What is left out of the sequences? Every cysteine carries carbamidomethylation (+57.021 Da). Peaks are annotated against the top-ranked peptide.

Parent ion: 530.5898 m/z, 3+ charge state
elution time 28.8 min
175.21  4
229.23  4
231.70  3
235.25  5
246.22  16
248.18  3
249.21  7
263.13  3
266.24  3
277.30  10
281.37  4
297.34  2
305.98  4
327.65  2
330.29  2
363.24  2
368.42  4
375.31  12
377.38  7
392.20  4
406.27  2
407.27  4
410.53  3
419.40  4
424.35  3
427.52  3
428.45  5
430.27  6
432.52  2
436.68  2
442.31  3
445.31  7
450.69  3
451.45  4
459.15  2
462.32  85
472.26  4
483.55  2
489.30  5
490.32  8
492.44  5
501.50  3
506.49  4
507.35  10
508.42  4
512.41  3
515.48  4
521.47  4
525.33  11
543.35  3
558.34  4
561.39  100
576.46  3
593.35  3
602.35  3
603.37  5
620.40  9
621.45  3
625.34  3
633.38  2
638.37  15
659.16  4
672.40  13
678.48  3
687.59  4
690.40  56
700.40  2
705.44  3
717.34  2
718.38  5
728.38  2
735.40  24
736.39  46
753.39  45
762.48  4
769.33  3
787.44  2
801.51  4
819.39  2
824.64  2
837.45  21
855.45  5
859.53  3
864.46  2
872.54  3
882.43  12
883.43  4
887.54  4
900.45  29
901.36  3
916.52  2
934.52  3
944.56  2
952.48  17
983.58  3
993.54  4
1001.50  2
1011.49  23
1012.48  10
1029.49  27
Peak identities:
175.21 y1+
246.22 y2+
375.31 y3+
462.32 y4+
561.39 y5+
690.40 y6+
837.45 y7+
952.48 y8+
266.24 b2+
525.33 b5+
638.37 b6+
753.39 b7+
900.45 b8+
1029.49 b9+
543.35 y5-H2O+
672.40 y6-H2O+
248.18 b2-H2O+
406.27 b4-H2O+
507.35 b5-H2O+
620.40 b6-H2O+
735.40 b7-H2O+
882.43 b8-H2O+
1011.49 b9-H2O+
508.42 b5-H2O+ iso1
901.36 b8+ iso1
1012.48 b9-H2O+ iso1
Proposed peptide: QHGTTLDFEVSEAR, high
Mods: none
Molecular formula: C67H104N20O25
Theoretical neutral mass: 1588.7481 Da
Precursor error: -0.4 ppm
Cleavages seen: 10 of 13
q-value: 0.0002
Neutral mass: 1588.748 Da

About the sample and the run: Conditions of this sample: run type: fraction series; organism: Candidatus Nanohaloarchaeum antarcticus with Halorubrum lacusprofundi (enrichment co-culture); material: cells (whole cell protein extract); extract: SDS-PAGE gel slice, in-gel trypsin digest; fraction: gel slice 95-175 kDa. Protein cleavage by trypsin. What were the spectra measured on? Orbitrap Fusion Lumos. MS2 resolution: low (0.5 m/z tolerance).